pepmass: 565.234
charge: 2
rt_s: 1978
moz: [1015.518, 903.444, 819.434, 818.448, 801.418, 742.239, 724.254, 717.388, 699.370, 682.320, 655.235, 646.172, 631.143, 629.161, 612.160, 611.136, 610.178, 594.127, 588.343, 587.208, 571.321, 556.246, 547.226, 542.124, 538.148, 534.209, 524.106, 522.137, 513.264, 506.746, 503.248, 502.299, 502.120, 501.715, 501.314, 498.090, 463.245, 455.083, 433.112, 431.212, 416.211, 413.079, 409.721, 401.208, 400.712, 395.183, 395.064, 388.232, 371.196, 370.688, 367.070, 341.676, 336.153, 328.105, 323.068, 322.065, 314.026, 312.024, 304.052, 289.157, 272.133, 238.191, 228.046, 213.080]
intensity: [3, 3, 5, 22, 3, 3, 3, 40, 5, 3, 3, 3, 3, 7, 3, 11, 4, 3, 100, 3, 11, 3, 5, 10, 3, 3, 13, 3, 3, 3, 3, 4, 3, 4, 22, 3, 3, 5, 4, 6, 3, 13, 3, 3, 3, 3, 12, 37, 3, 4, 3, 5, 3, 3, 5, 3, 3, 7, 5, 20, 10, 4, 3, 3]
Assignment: C[+47.9847]C[+57.0215]TESLVNR
ID confidence: 0.90
Alternatives: -
Mods: trioxidation on C1 and carbamidomethylation on C2
Formula: C41H72N14O19S2
Calculated mass: 1128.4540 Da
Peak annotations: 272.13 y2-17 | 289.16 y2 | 388.23 y3 | 395.06 b3-18 | 400.71 y7-18(2+) | 401.21 y7-17(2+) | 409.72 y7(2+) | 413.08 b3 | 431.21 int(TESL) | 501.31 y4 | 524.11 b4-18 | 542.12 b4 | 571.32 y5-17 | 588.34 y5 | 611.14 b5-18 | 629.16 b5 | 699.37 y6-18 | 717.39 y6 | 742.24 b6 | 801.42 y7-17 | 818.45 y7

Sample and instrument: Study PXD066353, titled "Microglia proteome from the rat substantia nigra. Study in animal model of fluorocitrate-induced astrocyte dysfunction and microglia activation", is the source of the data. The sample was sourced from Rattus norvegicus. The study asks how astrocyte degeneration versus dopaminergic neuron degeneration differently changes the microglial proteome in the rat substantia nigra. Rats received sham or 6-OHDA lesions of the medial forebrain bundle combined with sham or 7-day fluorocitrate infusion into the substantia nigra (four groups). Microglia were FACS-sorted from the substantia nigra for proteomics. Experimental condition: material: microglia sorted from substantia nigra; extract: tryptic peptides (SP3). The digestion used trypsin. The measurements were made on timsTOF Pro 2.